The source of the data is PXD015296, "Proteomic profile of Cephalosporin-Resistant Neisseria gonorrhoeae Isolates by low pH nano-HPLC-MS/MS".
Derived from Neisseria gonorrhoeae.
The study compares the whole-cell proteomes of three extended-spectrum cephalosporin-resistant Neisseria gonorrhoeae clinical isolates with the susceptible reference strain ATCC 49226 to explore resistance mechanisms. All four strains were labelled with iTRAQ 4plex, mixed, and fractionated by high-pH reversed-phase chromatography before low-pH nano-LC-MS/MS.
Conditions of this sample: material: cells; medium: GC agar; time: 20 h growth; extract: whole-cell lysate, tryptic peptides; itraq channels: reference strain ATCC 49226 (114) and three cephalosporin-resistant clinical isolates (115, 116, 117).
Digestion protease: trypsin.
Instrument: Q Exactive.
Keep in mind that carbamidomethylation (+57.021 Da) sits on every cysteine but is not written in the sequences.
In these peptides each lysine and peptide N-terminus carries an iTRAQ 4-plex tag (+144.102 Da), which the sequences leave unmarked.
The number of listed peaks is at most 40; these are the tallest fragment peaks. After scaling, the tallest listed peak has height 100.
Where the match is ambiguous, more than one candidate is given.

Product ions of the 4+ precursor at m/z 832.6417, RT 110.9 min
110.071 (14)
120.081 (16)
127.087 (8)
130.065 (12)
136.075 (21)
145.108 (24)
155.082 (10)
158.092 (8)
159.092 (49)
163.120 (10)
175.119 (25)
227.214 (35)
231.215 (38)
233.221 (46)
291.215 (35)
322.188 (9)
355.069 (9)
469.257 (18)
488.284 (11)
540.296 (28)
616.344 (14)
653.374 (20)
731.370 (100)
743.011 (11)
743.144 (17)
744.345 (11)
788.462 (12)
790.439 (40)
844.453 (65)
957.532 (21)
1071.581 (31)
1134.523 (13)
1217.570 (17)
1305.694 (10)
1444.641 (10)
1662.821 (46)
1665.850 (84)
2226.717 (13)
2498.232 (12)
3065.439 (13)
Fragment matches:
ion	m/z
imm H	110.071
imm F	120.081
internal GP-CO	127.087
imm Y	136.075
cleaved tag	145.108
internal GP	155.082
y1-NH3	158.092
imm W	159.092
y1	175.119
y2	322.188
y3	469.257
b3	488.284
y4	540.296
b4	616.344
y5	653.374
b5	731.370
y6	790.439
b6	844.453
b7	957.532
b8	1071.581
y9	1134.523
y10-CH4SO	1217.570
y11	1444.641
Assignment: LTEQDILNWIGPEDDYM[Oxidation]NDDHLAFFR [0.99]
Modified residues: oxidation on M17
Elemental formula: C146[13C]3H215N36[15N]O48S
Calculated mass: 3326.5312 Da
Explained intensity: 58%
Bond coverage: 14 of 25
Taxon: Neisseria gonorrhoeae
Order not shown by the fragments: L1-E3, W9-D15, Y16-M17, N18-D20